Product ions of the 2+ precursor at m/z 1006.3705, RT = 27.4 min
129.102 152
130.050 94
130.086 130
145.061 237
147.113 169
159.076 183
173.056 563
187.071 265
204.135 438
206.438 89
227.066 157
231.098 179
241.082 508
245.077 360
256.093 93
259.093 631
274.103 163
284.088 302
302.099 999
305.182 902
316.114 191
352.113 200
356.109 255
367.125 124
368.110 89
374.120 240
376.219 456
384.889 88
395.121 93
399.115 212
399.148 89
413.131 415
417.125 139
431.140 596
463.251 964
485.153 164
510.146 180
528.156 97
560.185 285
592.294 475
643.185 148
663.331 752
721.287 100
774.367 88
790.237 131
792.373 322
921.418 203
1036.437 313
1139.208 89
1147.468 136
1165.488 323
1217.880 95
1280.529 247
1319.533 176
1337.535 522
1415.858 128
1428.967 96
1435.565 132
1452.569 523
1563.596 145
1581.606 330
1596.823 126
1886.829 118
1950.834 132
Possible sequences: {"DGEEEDGDEDEEAESATGK": "99%"}
PTMs: none
Calculated mass: 2010.7298 Da
Precursor mass error: -1.7 ppm
Explained intensity: 82%
Organism: Homo sapiens
Measured neutral mass: 2010.726 Da
Order not shown by the fragments: D1-G2, G7-D8
Peaks accounted for: 129.10: y1-H2O | 130.09: y1-NH3 | 145.06: a2 | 147.11: y1 | 159.08: int. SA | 173.06: b2 | 187.07: int. GE | 204.14: y2 | 227.07: int. ED-H2O | 231.10: int. EE-CO | 241.08: int. EE-H2O | 245.08: int. ED | 259.09: int. EE | 274.10: a3 | 284.09: b3-H2O | 302.10: b3 | 305.18: y3 | 316.11: int. GEE | 356.11: int. EED-H2O | 374.12: int. EED | 376.22: y4 | 413.13: b4-H2O | 417.13: int. EDGD | 431.14: b4 | 463.25: y5 | 560.19: b5 | 592.29: y6 | 663.33: y7 | 774.37: y8-H2O | 792.37: y8 | 921.42: y9 | 1036.44: y10 | 1147.47: y11-H2O | 1165.49: y11 | 1319.53: y13-H2O | 1337.54: y13 | 1452.57: y14 | 1563.60: y15-H2O | 1581.61: y15

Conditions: The sample was obtained from Homo sapiens. The experiment used HCD for fragmentation.